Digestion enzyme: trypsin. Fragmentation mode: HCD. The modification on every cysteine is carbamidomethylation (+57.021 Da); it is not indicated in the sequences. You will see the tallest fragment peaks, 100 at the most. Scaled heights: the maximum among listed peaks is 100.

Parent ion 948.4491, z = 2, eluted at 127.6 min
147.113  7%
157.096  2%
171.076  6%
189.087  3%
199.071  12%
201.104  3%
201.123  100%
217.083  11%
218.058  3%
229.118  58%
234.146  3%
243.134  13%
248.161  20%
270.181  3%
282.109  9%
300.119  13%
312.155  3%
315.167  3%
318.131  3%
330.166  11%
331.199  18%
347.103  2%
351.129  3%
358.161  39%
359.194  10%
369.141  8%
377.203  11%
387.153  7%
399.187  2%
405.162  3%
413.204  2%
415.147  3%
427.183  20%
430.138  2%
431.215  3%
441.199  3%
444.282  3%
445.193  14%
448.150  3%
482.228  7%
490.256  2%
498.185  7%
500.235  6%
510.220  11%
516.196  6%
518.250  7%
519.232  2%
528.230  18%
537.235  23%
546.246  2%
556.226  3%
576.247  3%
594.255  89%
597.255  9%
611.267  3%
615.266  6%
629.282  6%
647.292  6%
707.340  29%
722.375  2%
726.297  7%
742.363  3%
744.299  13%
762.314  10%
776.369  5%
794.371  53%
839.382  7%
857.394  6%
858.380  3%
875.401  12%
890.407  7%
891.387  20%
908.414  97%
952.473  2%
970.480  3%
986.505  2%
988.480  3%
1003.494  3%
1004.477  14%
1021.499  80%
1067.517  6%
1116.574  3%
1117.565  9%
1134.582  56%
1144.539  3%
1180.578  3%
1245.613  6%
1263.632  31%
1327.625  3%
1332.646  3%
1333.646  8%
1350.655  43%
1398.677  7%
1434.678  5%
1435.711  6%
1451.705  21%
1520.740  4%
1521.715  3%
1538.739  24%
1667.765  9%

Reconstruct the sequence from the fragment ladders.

At charge 2+, a precursor m/z of 948.4491 gives a neutral mass of 1894.884 Da.

With water plus a proton (19.018) as the starting point, the y ladder from the C-terminus reads:
y1 147.113: +128.095 = K
y2 248.161: +101.048 = T
y3 377.203: +129.042 = E
y4 537.235: +160.032 = C(+57.02)
y5 594.255: +57.020 = G
y6 707.340: +113.085 = L/I
y7 794.371: +87.031 = S
y8 908.414: +114.043 = N
y9 1021.499: +113.085 = L/I
y10 1134.582: +113.083 = L/I
y11 1263.632: +129.050 = E
y12 1350.655: +87.023 = S
y13 1451.705: +101.050 = T
y14 1538.739: +87.034 = S
y15 1667.765: +129.026 = E
MH+ exceeds the last y ion by 228.13, corresponding to a gap, perhaps D + L/I, or E + V

With a proton (1.007) as the starting point, the b ladder from the N-terminus reads:
b2 229.118: +228.111 = a gap, perhaps D + L/I, or E + V, or M + P
b3 358.161: +129.043 = E
b4 445.193: +87.032 = S
b5 546.246: +101.053 = T
b7 762.314: +216.068 = a gap, perhaps D + T, or E + S
b8 875.401: +113.087 = L/I
b9 988.480: +113.079 = L/I

Sequence with mass gaps: (228.111 Da)ESTSELLNSLGCETK. Leu and Ile weigh the same, so both are written L.

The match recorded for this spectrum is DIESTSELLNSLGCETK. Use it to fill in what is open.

228.111 Da is DI, whose residues add up to 228.111.
Whole peptide: calculated 1894.883 Da, measured 1894.884.

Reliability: 0.99
What each peak is: [(147.11, "y1"), (171.08, "int(ST-H2O)"), (189.09, "int(ST)"), (199.07, "int(ES-H2O)"), (201.12, "a2"), (217.08, "int(ES)"), (218.06, "int(GC)"), (229.12, "b2"), (243.13, "int(IE)"), (248.16, "y2"), (300.12, "int(EST-H2O)"), (315.17, "int(LNS)"), (318.13, "int(EST)"), (330.17, "a3"), (347.10, "int(GCE)"), (358.16, "b3"), (359.19, "y3-H2O"), (377.20, "y3"), (405.16, "int(ESTS)"), (427.18, "b4-H2O"), (431.22, "int(IEST)"), (445.19, "b4"), (448.15, "int(GCET)"), (518.25, "a5"), (528.23, "b5-H2O"), (537.24, "y4"), (546.25, "b5"), (576.25, "y5-H2O"), (594.26, "y5"), (615.27, "b6-H2O"), (707.34, "y6"), (744.30, "b7-H2O"), (762.31, "b7"), (794.37, "y7"), (857.39, "b8-H2O"), (875.40, "b8"), (890.41, "y8-H2O"), (891.39, "y8-NH3"), (908.41, "y8"), (970.48, "b9-H2O"), (988.48, "b9"), (1003.49, "y9-H2O"), (1004.48, "y9-NH3"), (1021.50, "y9"), (1116.57, "y10-H2O"), (1117.57, "y10-NH3"), (1134.58, "y10"), (1245.61, "y11-H2O"), (1263.63, "y11"), (1332.65, "y12-H2O"), (1350.66, "y12"), (1434.68, "y13-NH3"), (1451.71, "y13"), (1520.74, "y14-H2O"), (1521.72, "y14-NH3"), (1538.74, "y14"), (1667.77, "y15")]